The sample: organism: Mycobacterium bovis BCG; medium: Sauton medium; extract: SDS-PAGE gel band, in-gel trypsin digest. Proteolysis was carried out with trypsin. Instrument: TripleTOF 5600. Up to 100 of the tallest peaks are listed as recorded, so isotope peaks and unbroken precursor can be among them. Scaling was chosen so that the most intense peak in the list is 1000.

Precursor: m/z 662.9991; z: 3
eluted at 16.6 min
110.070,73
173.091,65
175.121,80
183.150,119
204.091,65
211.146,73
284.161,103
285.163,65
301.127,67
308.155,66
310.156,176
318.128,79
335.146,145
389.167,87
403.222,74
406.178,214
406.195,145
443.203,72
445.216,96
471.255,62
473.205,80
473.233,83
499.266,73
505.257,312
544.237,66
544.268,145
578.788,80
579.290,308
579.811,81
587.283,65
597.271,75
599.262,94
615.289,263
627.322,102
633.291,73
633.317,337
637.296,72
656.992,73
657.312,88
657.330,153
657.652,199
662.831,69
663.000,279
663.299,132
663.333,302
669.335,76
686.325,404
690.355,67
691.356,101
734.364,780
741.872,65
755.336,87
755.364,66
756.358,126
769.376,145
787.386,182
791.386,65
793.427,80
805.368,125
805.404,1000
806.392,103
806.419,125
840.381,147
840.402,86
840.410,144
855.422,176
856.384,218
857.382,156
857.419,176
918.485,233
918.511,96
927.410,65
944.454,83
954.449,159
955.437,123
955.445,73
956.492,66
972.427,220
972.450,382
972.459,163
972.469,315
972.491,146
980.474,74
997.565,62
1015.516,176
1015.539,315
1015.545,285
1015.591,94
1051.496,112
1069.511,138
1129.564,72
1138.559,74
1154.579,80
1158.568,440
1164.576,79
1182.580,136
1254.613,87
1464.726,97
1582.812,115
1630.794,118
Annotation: 175.121 -> y1 | 335.146 -> y2 | 406.195 -> y3 | 505.257 -> y4 | 633.317 -> y5 | 734.364 -> y6 | 805.404 -> y7 | 918.485 -> y8 | 1015.539 -> y9 | 1129.564 -> y10 | 173.091 -> b2 | 310.156 -> b3 | 473.205 -> b4 | 615.289 -> b6 | 308.155 -> b6(2+) | 686.325 -> b7 | 787.386 -> b8 | 972.450 -> b10 | 1069.511 -> b11 | 1182.580 -> b12 | 627.322 -> b13(2+) | 741.872 -> b15(2+) | 318.128 -> y2-NH3 | 389.167 -> y3-NH3 | 499.266 -> y9-H2O(2+) | 597.271 -> b6-H2O | 769.376 -> b8-H2O | 840.402 -> b9-H2O | 954.449 -> b10-H2O | 955.437 -> b10-NH3 | 1051.496 -> b11-H2O | 1164.576 -> b12-H2O | 669.335 -> b14-NH3(2+) | 1464.726 -> b15-H2O | 656.992 -> p-H2O(3+) | 657.330 -> p-NH3(3+) | 663.000 -> p(3+) | 183.150 -> PL-CO internal | 211.146 -> PL internal | 443.203 -> AHYA internal | 110.070 -> imm H | 663.333 -> p(3+) iso1 | 955.445 -> b10-H2O iso1
Assignment: TAHYAAATANPLATQVAC[+57.0215]R (high, 99%)
Modified residues: carbamidomethylation on C18
Precursor mass error: +0.7 ppm
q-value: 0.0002
Observed mass: 1985.975 Da